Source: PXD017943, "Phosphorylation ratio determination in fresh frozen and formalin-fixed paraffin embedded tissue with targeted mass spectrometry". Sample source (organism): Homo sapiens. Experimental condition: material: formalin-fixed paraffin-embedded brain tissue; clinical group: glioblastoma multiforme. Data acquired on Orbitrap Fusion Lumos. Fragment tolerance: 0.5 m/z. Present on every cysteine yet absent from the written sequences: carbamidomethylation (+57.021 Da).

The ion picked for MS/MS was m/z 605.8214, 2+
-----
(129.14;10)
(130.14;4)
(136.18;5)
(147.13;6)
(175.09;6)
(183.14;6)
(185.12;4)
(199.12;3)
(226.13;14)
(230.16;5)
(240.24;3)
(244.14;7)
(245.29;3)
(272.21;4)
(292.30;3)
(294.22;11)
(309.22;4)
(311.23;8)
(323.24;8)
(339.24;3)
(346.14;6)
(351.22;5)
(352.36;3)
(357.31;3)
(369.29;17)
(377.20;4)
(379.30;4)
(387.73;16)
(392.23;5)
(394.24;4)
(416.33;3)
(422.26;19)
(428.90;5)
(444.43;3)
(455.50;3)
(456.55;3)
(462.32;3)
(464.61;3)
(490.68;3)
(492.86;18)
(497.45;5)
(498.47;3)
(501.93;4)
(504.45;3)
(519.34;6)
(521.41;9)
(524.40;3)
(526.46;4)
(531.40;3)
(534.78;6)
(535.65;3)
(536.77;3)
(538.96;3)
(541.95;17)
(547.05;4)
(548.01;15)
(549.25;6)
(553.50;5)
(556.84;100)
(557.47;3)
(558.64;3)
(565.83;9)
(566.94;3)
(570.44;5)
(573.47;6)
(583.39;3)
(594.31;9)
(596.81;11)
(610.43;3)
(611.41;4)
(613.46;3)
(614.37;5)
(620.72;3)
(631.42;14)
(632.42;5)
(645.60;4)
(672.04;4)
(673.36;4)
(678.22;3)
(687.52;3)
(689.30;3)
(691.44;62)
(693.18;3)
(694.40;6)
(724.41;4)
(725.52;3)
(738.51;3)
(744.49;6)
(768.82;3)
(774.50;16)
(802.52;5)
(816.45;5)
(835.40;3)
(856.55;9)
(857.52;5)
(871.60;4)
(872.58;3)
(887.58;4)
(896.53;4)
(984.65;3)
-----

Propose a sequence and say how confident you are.
AGPLT(ph)PPKPPR
Match probability: 0.99

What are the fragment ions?
y1 (175.09) | y2 (272.21) | y3 (369.29) | y5 (594.31) | y6 (691.44) | y9 2+ (541.95) | b2 (129.14) | b3 (226.13) | b4 (339.24) | y3-H2O (351.22) | y7-H3PO4 (774.50) | y7-H3PO4 2+ (387.73) | y8-H3PO4 (887.58) | y9-H3PO4 (984.65) | y9-H3PO4 2+ (492.86) | y10-H3PO4 2+ (521.41) | b5-H3PO4 (422.26) | b6-H3PO4 (519.34) | b8-H3PO4 (744.49) | a4 (311.23) | parent-H3PO4 2+ (556.84) | parent-H2O 2+ (596.81)

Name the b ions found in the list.
b2, b3 and b4.

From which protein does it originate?
Disks large homolog 5 (DLG5, Q8TDM6), residues 1007 to 1017.

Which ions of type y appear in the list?
y1, y2, y3, y5, y6 and y9.

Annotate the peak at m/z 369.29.
m/z 369.29 represents y3, namely the last 3 residues (PPR), charge 1+.